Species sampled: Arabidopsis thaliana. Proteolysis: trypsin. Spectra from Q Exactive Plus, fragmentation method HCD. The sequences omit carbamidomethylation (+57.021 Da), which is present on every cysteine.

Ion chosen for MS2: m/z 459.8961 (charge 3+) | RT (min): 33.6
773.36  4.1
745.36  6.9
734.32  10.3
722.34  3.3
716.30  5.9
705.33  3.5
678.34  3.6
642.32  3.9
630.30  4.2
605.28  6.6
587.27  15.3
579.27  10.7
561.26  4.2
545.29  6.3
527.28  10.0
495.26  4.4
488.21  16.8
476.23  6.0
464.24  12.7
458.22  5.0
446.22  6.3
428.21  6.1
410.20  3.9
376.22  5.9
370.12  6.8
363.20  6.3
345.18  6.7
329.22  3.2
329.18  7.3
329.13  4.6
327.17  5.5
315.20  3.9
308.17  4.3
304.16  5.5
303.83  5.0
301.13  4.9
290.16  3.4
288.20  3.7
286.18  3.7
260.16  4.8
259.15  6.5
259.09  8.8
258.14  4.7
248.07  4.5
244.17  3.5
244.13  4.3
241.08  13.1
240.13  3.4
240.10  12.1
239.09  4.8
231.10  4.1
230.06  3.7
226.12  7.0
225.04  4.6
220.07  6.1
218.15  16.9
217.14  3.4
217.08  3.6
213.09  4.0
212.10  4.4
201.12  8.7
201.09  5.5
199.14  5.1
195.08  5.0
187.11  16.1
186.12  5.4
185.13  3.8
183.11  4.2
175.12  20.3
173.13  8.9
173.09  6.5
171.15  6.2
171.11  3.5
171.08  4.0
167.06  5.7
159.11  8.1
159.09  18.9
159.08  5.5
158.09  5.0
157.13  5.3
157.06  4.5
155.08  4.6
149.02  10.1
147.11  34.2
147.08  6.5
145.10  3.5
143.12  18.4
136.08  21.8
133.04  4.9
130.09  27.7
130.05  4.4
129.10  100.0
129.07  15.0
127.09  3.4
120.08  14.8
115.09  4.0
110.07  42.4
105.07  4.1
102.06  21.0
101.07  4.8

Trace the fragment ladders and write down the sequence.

Precursor m/z 459.8961 at 3+ works out to 1376.666 Da neutral mass.

The y series goes from the C-terminus, and its starting value is water plus a proton (19.018):
y1 147.11: +128.09 = K
y2 218.15: +71.04 = A
y4 476.23: +258.08 = maybe E + E
y5 605.28: +129.05 = E
y6 734.32: +129.04 = E
Last y -> MH+ (whole peptide): 643.35 = a gap, not read here

b series, read from the N-terminus, starting from a proton (1.007):
b2 217.08: +216.07 = a gap consistent with D + T, or E + S
b3 345.18: +128.10 = K
b4 446.22: +101.04 = T
b5 545.29: +99.07 = V

Given the precursor mass, the b ion at 545.29 and the y ion at 734.32 break bonds that are 99.07 apart: V

Together the steps give [216.07 Da]KTVVEE[258.08 Da]AK, with each open stretch written as its mass.

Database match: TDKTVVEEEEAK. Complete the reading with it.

Gap 216.07 -> TD (216.075)
Gap 258.08 -> EE (258.085)
Peptide mass: 1376.667 Da (calculated).

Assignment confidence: 0.99
Identified fragments:
129.10: y1-18
147.11: y1
130.09: y1-17
102.06: imm(E)
218.15: y2
734.32: y6
527.28: b5-18
201.12: y2-17
329.18: y3-18
345.18: b3
605.28: y5
173.09: b3^2+
446.22: b4
545.29: b5
428.21: b4-18
476.23: y4
716.30: y6-18
327.17: b3-18
458.22: y4-18
630.30: y11-17^2+
217.08: b2
329.22: KTV internal